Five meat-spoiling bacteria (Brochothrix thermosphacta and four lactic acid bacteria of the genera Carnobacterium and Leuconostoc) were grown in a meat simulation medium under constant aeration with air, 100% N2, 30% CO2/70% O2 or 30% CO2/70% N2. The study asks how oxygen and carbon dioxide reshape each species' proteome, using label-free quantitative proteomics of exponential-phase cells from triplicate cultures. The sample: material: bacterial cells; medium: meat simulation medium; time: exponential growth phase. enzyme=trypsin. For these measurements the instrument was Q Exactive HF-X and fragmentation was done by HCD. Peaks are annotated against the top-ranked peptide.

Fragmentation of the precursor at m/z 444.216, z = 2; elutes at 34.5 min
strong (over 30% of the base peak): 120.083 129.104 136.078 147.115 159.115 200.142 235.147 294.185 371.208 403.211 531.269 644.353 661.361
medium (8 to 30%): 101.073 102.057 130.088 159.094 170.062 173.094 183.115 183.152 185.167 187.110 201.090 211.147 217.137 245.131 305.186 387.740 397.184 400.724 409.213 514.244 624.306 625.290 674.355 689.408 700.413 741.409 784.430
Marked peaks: [(147.115, "y1"), (294.185, "y2"), (409.213, "y3"), (625.290, "y5"), (130.088, "y1-NH3"), (245.131, "b2-H2O"), (235.147, "a2"), (120.083, "Imm-F"), (136.078, "Imm-Y")]
Call: YVTDN[Deamidated]FK, 98%
Molecular formula: C41H58N8O14; Calculated monoisotopic mass: 886.4072 Da; Intensity explained: 32%; Cleavages seen: 4 of 6; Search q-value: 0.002; Neutral mass: 886.417 Da; Residues the ladder does not order: Y1-V2, T3-D4